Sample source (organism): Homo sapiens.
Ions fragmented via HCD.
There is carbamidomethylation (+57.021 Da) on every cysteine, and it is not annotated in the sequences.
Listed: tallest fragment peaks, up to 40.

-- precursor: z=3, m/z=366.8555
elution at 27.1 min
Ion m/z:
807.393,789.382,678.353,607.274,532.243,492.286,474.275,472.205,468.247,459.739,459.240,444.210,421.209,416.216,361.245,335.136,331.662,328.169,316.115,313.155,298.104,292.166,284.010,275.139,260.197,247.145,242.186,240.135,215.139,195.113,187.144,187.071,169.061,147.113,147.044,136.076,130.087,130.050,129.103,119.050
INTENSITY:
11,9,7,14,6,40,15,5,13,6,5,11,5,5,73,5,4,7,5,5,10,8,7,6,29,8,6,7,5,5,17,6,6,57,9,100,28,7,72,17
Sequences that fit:
1) YKEGEMTLK 99%
Molecular formula: C48H79N11O16S
Theoretical neutral mass: 1097.5427 Da
Mass error: +1.8 ppm
Cleavages seen: 7 of 8
Protein: Proteasome subunit alpha type-4 (PSMA4, P25789)
Protein positions: 179-187
Species: Homo sapiens
Stretches of unproven order: G4-E5
Peak labels: 136.076 imm. Y; 361.245 y3; 129.103 y1-H2O; 147.113 y1; 492.286 y4; 260.197 y2; 130.087 y1-NH3; 187.144 int TL-CO; 474.275 y4-H2O; 607.274 b5; 468.247 y8^2+; 807.393 y7; 444.210 int KEGE; 298.104 int EGE-H2O; 789.382 y7-H2O; 292.166 b2; 678.353 y6; 275.139 b2-NH3; 169.061 int EG-H2O; 242.186 y2-H2O; 187.071 int EG; 459.739 y8-NH3^2+; 215.139 int TL; 459.240 y8-H2O^2+; 316.115 int EGE; 421.209 b3